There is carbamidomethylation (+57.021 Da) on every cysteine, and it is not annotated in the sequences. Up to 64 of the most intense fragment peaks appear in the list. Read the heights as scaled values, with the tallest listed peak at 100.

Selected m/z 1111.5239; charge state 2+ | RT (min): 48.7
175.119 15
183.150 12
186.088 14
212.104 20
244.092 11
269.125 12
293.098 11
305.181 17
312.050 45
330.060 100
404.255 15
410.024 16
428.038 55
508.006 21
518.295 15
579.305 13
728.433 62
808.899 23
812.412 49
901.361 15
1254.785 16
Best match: NAGDAIM[Oxidation]EVYDGNQPINVASK
Confidence in the match: 90%
Modified residues: oxidation on M7
Formula: C93H148N26O35S
Share of listed intensity explained: 24%
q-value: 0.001
Stretches of unproven order: N1-A2, G3-Q14, P15-I16, A19-K21
Assigned peaks:
b2: 186.088
internal AGD: 244.092
y3: 305.181
y4: 404.255
y5: 518.295
y7: 728.433

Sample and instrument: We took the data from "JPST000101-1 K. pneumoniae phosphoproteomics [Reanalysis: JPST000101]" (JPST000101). Source organism: Klebsiella pneumoniae. Experimental condition: extract: phosphopeptide enrichment. Digestion was done with trypsin. Instrument = TripleTOF 5600.